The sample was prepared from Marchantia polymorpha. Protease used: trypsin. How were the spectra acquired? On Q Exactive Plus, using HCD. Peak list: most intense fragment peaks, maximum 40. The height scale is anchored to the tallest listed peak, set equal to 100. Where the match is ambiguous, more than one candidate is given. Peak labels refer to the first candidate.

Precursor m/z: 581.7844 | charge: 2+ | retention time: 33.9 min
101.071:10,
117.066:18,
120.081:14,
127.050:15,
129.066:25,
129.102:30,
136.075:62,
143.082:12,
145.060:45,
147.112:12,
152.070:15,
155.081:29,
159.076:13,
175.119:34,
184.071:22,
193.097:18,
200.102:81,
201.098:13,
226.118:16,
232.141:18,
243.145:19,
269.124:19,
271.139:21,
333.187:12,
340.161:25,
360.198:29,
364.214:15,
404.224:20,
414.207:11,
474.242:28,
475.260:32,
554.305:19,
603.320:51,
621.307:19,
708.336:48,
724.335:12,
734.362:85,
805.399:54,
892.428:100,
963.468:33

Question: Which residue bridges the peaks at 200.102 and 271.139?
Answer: For a gap of 71.037, the match is alanine (A), with residue mass 71.037.

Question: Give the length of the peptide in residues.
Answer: 13 amino acid residues.

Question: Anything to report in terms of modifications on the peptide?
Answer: No, none.

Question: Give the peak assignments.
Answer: 175.119 (y1), 333.187 (y3), 404.224 (y4), 475.260 (y5), 603.320 (y6), 734.362 (y7), 805.399 (y8), 892.428 (y9), 963.468 (y10), 129.066 (b2), 200.102 (b3), 271.139 (b4), 340.161 (b5-H2O), 101.071 (a2), 243.145 (a4), 143.082 (int AA), 159.076 (int AS)

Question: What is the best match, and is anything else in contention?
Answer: AGAASAMQAAASR (99%)